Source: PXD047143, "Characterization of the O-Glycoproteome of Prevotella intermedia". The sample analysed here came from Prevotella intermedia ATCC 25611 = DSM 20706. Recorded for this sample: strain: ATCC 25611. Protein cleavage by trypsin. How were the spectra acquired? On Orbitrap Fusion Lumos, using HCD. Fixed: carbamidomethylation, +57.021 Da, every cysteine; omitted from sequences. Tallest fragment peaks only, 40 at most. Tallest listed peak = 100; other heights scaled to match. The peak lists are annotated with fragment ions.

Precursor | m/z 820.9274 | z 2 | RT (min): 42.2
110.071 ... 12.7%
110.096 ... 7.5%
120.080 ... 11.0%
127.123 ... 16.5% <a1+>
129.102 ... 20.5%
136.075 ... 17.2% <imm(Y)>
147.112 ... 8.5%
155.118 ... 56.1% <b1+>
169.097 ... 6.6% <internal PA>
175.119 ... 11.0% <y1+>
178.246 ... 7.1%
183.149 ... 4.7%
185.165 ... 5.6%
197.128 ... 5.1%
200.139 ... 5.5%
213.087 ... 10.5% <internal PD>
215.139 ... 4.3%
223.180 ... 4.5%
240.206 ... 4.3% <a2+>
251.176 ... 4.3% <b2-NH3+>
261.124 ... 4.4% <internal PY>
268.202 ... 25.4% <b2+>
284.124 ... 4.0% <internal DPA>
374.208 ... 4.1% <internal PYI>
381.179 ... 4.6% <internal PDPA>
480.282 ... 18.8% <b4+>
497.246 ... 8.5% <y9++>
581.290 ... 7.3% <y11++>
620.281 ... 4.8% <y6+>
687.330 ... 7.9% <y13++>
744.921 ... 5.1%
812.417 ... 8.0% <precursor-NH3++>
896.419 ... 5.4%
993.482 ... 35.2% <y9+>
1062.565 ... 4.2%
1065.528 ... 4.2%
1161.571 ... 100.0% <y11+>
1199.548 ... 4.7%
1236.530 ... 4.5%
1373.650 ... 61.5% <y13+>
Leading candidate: (+26)-KLPDPAPYIAMGADR, probability 65%
Measured neutral mass: 1639.840 Da